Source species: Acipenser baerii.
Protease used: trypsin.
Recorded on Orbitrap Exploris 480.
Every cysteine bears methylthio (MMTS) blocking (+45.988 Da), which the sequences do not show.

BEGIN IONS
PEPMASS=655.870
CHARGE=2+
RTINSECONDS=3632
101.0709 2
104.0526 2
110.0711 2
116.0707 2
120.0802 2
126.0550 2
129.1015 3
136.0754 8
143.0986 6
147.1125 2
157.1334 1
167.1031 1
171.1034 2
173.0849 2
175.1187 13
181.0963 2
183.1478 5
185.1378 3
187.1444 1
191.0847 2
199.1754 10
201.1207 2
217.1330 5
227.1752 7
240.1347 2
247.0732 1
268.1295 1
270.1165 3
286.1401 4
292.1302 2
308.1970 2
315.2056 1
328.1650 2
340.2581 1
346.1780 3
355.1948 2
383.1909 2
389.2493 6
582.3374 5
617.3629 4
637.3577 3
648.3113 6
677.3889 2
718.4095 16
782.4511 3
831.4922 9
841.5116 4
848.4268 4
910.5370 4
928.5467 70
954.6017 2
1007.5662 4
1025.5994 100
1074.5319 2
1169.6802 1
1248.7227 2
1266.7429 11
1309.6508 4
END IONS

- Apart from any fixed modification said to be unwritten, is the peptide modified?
  Nope.

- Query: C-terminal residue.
  It is arginine (R).

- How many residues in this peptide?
  Length: 12 residues.

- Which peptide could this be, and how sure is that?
  GDLPPLTLDTIR
How sure: almost certain, 99%

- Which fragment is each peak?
  y1: 175.1187
b3-H2O: 268.1295
b3: 286.1401
int LPP: 308.1970
a4: 355.1948
b4: 383.1909
y3: 389.2493
y5: 617.3629
int PPLTLD: 637.3577
y6: 718.4095
y7: 831.4922
y8-H2O: 910.5370
y8: 928.5467
y9: 1025.5994